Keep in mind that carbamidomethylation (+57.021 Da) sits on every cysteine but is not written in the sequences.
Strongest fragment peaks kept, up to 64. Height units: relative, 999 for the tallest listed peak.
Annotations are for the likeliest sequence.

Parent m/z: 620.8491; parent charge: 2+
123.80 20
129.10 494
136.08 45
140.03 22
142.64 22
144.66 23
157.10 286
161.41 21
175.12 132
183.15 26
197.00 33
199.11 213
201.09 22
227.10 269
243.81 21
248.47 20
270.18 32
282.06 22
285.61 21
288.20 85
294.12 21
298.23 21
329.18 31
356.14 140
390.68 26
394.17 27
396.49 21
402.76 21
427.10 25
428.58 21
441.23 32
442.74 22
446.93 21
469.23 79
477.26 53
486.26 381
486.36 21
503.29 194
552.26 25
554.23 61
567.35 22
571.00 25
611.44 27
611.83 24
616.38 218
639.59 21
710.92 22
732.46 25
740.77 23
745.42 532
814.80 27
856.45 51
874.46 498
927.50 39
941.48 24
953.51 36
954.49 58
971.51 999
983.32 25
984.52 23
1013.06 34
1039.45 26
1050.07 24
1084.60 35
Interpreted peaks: y1 +R = 175.12, y2 +L = 288.20, y4 +TN = 503.29, y5 +I = 616.38, y6 +E = 745.42, y7 +E = 874.46, y8 +P = 971.51, y8++ = 486.26, y9 +L = 1084.60, b1 +[Carbamyl]-I = 157.10, b2 +L = 270.18, y7-H2O = 856.45, y8-NH3 = 954.49, y8-H2O++ = 477.26, a1 = 129.10, internal PE-CO = 199.11, internal PE = 227.10, internal ITN = 329.18, internal PEE = 356.14, internal LPEE = 469.23
Sequences that fit:
  [Carbamyl]-ILPEEITNLR (confident, 99%)
Modifications: carbamylation on the N-terminus | Formula: C54H93N15O18 | Intensity explained: 81% | Cleavages seen: 8 of 9 | Source protein: Leucine-rich repeat-containing protein 40 (LRRC40, Q9H9A6) | Precursor neutral mass: 1239.684 Da | Order taken from the database: T7-N8

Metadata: Material from Homo sapiens was analysed. Recorded for this sample: clinical group: histologically normal; time: fetal; material: ovary; extract: basic reversed-phase peptide fractionation; method: basic reversed-phase fractionation, LTQ Orbitrap Elite; fraction: 21. Protease used: trypsin. The method of fragmentation was HCD.